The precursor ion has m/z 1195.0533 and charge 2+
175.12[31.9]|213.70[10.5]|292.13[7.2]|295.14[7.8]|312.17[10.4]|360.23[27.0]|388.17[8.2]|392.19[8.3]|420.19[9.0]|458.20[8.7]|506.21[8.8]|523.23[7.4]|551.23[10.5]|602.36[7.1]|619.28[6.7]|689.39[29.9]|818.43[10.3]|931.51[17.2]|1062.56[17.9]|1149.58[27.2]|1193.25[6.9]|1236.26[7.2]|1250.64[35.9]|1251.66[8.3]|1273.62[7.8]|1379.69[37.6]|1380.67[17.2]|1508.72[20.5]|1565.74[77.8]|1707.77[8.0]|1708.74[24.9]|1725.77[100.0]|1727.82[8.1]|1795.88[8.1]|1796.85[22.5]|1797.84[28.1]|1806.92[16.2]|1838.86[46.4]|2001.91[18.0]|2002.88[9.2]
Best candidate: MGAGAYIC(+57.02)GEETSMLESIEGKR
Certainty: 0.90
Mods: carbamidomethylation on C8 | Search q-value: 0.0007 | Order not fixed by the main ion series: M1-A5, I18-E19, G20-K21
Peak identities: 175.12 = y1 +R | 360.23 = y3 +GK | 602.36 = y5 +IE | 689.39 = y6 +S | 818.43 = y7 +E | 931.51 = y8 +L | 1062.56 = y9 +M | 1149.58 = y10 +S | 1250.64 = y11 +T | 1379.69 = y12 +E | 1508.72 = y13 +E | 1565.74 = y14 +G | 1725.77 = y15 +C(+57.02) | 1838.86 = y16 +I | 2001.91 = y17 +Y | 388.17 = b5 | 551.23 = b6 +Y | 1707.77 = y15-H2O | 1708.74 = y15-NH3 | 523.23 = a6 | 292.13 = GAY internal

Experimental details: The analysed material came from Hyphomicrobium sp. MC8b. Recorded for this sample: strain: MC8b; material: cells; medium: mineral minimal medium; time: exponential phase; genome: PRJEB40967. The peptides come from proteins digested with trypsin. Instrument = Q Exactive HF.